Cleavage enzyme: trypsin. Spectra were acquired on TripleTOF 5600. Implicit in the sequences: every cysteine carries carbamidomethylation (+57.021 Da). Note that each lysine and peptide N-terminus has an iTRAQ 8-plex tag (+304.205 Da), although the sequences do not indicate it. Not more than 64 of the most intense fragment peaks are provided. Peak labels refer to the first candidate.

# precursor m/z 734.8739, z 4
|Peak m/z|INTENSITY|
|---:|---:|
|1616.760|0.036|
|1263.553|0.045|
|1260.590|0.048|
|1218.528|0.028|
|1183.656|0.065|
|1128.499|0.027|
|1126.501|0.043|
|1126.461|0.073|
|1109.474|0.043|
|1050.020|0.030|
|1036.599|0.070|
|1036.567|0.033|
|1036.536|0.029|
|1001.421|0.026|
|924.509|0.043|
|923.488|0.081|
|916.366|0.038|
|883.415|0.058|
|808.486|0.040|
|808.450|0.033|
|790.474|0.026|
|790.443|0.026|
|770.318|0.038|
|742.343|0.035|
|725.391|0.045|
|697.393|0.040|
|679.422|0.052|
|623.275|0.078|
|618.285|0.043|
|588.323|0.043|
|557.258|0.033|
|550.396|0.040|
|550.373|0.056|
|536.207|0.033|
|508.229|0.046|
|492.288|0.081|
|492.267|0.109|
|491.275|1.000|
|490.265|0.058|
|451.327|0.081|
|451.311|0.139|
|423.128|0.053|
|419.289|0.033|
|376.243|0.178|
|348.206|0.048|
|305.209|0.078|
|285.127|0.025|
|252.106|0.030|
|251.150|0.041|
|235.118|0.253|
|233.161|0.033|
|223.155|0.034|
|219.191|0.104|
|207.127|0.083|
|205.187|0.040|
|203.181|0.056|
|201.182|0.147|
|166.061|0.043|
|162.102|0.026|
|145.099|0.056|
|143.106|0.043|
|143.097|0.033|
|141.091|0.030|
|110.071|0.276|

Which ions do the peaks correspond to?
110.071  Imm-H
223.155  internal HL-28
235.118  internal PH
251.150  internal HL
252.106  internal NH
305.209  tag ion
376.243  b1
423.128  internal CDF
451.311  y1
491.275  b2
508.229  internal PHLC
550.396  y2
557.258  b7^2
588.323  b3
679.422  y3
697.393  a4
725.391  b4
790.474  y4-18
808.486  y4
923.488  y5
1036.567  y6
1050.020  y14^2
1183.656  y7
1260.590  b8
1616.760  b11

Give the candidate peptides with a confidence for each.
ADPHLCDFLENHFLDEEVK
How sure: very strong, 99%

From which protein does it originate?
Ferritin light chain (FTL, Q2MHN1), residues 122 to 140 (other genes whose proteins hold it: 1).

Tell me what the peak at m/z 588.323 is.
The peak at m/z 588.323 belongs to b3, i.e. the first 3 residues (ADP), charge 1+.

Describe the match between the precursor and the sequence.
From the calculated m/z, 734.8732, an error of +1.0 ppm follows.

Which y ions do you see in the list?
y1, y2, y3, y4, y5, y6, y7 and y14.